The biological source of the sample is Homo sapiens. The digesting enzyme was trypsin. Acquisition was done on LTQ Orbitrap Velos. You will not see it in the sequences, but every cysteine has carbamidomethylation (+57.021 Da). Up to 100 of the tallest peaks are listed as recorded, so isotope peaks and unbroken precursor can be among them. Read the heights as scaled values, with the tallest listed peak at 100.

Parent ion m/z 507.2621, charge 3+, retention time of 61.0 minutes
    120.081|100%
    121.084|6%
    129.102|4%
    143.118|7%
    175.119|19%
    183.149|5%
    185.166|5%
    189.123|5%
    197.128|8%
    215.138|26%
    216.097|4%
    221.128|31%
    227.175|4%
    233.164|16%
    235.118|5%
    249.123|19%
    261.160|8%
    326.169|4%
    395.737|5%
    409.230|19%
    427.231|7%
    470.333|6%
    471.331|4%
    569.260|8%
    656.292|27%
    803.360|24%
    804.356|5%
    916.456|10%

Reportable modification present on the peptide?
Modifications to report: none.

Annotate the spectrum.
120.081,immonium F
221.128,internal TF-CO
656.292,y5
215.138,a2
803.360,y6
175.119,y1
249.123,internal TF
409.230,y3
233.164,internal FL-CO
261.160,internal FL
569.260,y4
121.084,immonium F 13C
235.118,internal PH
804.356,y6 13C
326.169,b3-H2O
227.175,internal LL

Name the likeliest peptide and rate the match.
ELTFLLFSCPHR
Est. probability: 99%